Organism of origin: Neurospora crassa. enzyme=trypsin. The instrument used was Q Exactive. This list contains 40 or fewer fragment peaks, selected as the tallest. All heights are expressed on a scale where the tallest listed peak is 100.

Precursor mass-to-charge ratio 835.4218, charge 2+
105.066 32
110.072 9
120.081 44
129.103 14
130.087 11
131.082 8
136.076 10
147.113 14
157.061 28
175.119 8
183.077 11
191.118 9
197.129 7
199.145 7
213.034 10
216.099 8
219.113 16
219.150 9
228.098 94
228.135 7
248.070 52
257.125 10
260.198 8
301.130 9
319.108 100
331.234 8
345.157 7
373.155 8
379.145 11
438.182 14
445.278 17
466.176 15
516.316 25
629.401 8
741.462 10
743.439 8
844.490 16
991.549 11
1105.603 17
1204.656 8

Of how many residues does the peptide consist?
It has 15 residues.

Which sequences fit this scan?
SC[Carbamidomethyl]AFVNFTNIANAIK, 99%

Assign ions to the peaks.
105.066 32 ?
110.072 9 ?
120.081 44 imm F
129.103 14 y(1)-H2O
130.087 11 y(1)-NH3
131.082 8 ?
136.076 10 ?
147.113 14 y(1)
157.061 28 ?
175.119 8 ?
183.077 11 ?
191.118 9 internal AF-CO
197.129 7 ?
199.145 7 ?
213.034 10 ?
216.099 8 internal TN
219.113 16 internal AF
219.150 9 ?
228.098 94 ?
228.135 7 internal NI
248.070 52 b(2)
257.125 10 internal ANA
260.198 8 y(2)
301.130 9 ?
319.108 100 b(3)
331.234 8 y(3)
345.157 7 ?
373.155 8 ?
379.145 11 internal C[Carbamidomethyl]AF
438.182 14 a(4)
445.278 17 y(4)
466.176 15 b(4)
516.316 25 y(5)
629.401 8 y(6)
741.462 10 ?
743.439 8 y(7)
844.490 16 y(8)
991.549 11 y(9)
1105.603 17 y(10)
1204.656 8 ?

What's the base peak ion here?
The signal at m/z 319.108 corresponds to b(3), namely the first 3 residues (SCA), charge 1+.

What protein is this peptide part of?
Differentiation regulator (NCU06459, Q7RYW0), residues 554 to 568.

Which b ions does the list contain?
b2, b3 and b4.

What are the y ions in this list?
y1, y2, y3, y4, y5, y6, y7, y8, y9 and y10.